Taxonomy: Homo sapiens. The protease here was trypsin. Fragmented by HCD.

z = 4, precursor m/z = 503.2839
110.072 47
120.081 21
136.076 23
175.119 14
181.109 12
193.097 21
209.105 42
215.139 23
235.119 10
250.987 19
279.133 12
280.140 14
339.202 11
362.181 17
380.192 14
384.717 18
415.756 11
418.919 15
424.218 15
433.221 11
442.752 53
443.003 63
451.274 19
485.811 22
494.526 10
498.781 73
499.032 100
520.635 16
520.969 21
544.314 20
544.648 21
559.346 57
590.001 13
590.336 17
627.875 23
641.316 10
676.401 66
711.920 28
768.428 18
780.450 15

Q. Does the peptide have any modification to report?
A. None to report.

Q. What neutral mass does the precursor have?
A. 2009.106 Da = 4 × (m/z − 1.00728).

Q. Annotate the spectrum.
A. {"y1": 175.119, "y8²⁺": 485.811, "y9²⁺": 559.346, "y10²⁺": 627.875, "y10³⁺": 418.919, "y11²⁺": 676.401, "y11³⁺": 451.274, "y12²⁺": 711.920, "y13²⁺": 780.450, "y13³⁺": 520.635, "y14³⁺": 544.314, "y15³⁺": 590.001, "y15⁴⁺": 442.752, "b3": 380.192, "b3-H2O": 362.181, "b4-H2O": 433.221, "b6-H2O": 641.316, "a2": 215.139, "precursor-H2O⁴⁺": 498.781, "precursor-NH3⁴⁺": 499.032, "internal-HA-CO": 181.109, "internal-HA": 209.105, "internal-PH": 235.119, "internal-AHA": 280.140, "Imm-H": 110.072, "Imm-F": 120.081, "y15⁴⁺+i": 443.003, "y13³⁺+i": 520.969, "y14³⁺+i": 544.648, "y15³⁺+i": 590.336}

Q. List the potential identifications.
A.
#1 ELHAHAPHFQVSLLRVR - 99%